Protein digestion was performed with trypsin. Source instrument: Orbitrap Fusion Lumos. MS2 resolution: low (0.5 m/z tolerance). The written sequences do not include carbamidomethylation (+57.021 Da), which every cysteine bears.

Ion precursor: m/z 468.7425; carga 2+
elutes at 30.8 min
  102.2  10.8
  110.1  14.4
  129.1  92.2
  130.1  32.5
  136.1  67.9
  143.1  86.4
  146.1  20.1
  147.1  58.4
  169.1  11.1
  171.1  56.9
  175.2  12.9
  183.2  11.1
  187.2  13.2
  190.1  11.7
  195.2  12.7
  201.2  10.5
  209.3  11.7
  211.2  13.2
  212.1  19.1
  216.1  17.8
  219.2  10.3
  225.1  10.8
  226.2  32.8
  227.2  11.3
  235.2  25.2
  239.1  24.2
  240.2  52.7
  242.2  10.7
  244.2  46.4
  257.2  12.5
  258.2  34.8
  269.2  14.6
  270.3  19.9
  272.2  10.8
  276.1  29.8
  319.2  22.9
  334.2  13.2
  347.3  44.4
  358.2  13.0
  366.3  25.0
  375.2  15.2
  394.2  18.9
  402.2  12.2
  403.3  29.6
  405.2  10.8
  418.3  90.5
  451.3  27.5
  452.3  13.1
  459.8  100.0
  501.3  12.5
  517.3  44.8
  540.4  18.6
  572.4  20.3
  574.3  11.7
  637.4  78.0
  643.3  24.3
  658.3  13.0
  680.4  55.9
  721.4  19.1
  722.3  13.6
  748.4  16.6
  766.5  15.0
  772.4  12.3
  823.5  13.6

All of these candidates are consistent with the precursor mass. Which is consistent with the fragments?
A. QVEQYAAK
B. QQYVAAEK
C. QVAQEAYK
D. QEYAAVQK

B = QQYVAAEK.

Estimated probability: 99%
What each peak is:
prec-H2O++: 459.8
y1-H2O: 129.1
y4: 418.3
Imm-Y: 136.1
y1: 147.1
y6: 680.4
b2-NH3: 240.2
y5: 517.3
y3: 347.3
y2: 276.1
b3-NH3: 403.3
b6-H2O: 643.3
b2-H2O: 239.1
b5-H2O: 572.4
b2: 257.2
b4-H2O: 501.3
b7-H2O: 772.4
b3-H2O: 402.2